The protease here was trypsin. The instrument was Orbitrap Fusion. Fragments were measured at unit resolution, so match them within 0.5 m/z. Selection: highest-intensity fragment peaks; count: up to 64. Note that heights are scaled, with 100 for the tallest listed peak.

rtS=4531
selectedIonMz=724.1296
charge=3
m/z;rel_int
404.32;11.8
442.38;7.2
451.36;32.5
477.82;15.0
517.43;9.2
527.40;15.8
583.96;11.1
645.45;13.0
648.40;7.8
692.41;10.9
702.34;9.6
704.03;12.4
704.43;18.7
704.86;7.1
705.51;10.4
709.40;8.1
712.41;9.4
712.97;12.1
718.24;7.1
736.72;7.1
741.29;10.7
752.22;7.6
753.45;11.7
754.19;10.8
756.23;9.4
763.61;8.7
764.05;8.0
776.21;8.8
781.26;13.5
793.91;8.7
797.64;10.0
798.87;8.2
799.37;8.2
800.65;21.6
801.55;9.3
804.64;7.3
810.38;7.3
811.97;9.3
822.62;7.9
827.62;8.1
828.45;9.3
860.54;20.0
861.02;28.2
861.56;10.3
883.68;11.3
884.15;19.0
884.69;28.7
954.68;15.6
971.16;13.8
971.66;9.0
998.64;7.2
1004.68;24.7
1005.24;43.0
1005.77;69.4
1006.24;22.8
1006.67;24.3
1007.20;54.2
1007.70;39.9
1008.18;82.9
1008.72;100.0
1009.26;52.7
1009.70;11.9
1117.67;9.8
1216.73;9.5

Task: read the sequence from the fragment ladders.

A neutral mass of 2169.367 Da follows from the precursor at m/z 724.1296 with charge 3+.

y ladder, read from the C-terminal end, beginning with water plus a proton (19.018):
y1 451.36: +432.34 = K(+304.21)
y2 883.68: +432.32 = K(+304.21)
y3 954.68: +71.00 = A
From the last y ion to the intact peptide (MH+): 1215.69 = residues left unassigned

Starting from a proton (1.007), the b series reads from the N-terminus:
b1 404.32: +403.31 = V with the terminal +304.21
b2 517.43: +113.11 = L/I
b3 645.45: +128.02 = Q
b? 1004.68: +359.23 = residues left unassigned
b? 1117.67: +112.99 = L/I
b? 1216.73: +99.06 = V
Remainder from the last b ion to MH+ minus water: 935.63 = residues left unassigned

So far the sequence reads (+304.21)-VLQ[gap 359.23]LVAK(+304.21)K(+304.21), with masses in place of the unread parts. L = Leu or Ile.

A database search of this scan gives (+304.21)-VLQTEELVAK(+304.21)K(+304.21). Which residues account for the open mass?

Gap 359.23 -> TEE (359.133)
The whole peptide comes to 2169.355 Da, against 2169.367 measured.

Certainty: 0.99
Fragment ions: y1 at 451.36; b10^2+ at 861.02; b6 at 1004.68; y10^2+ at 884.15; y4^2+ at 527.40; y3 at 954.68; b3 at 645.45; y7^2+ at 712.97; b1 at 404.32; y2 at 883.68; y5^2+ at 583.96; b7 at 1117.67; b8 at 1216.73; b2 at 517.43; y8^2+ at 763.61; y9^2+ at 827.62; y6^2+ at 648.40; y2^2+ at 442.38; precursor-H2O^3+ at 718.24